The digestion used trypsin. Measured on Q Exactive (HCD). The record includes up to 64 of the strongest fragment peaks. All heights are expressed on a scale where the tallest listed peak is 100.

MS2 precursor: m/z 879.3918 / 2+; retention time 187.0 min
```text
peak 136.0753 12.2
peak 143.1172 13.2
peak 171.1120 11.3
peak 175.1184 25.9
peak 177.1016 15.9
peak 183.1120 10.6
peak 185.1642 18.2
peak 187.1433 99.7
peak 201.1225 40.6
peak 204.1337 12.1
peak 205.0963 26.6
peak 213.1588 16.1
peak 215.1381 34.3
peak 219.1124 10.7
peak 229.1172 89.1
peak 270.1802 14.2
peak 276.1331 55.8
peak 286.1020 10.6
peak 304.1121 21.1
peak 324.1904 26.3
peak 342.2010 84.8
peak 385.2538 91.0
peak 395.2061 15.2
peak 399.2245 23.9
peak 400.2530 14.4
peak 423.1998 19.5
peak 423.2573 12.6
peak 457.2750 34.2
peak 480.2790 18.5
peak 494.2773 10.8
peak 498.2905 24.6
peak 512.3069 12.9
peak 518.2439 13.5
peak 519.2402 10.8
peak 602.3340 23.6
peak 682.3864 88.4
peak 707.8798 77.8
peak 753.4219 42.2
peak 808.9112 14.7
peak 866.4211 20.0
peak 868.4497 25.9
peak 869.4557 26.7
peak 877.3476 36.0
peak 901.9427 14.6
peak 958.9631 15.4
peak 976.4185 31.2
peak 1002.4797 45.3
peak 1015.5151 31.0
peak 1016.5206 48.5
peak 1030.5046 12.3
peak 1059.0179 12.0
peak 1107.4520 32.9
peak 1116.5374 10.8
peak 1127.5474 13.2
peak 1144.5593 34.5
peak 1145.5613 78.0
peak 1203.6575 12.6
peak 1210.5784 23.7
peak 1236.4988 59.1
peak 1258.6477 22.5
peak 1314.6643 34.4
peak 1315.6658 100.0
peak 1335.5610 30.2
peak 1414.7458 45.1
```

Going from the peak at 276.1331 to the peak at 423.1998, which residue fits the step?
Taking the difference yields 147.0667, in agreement with phenylalanine (F), residue mass 147.0684.

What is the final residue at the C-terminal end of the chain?
Lysine, written K.

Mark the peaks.
1236.4988  y10
276.1331  b3
877.3476  y7
1107.4520  y9
976.4185  y8
1335.5610  y11
205.0963  b2
423.1998  b4
177.1016  a2
395.2061  a4
519.2402  y4

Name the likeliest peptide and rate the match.
GFAFVEMVNDEDEQK
P(correct): 90%

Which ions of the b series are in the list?
b2, b3 and b4.

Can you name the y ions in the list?
y4, y7, y8, y9, y10 and y11.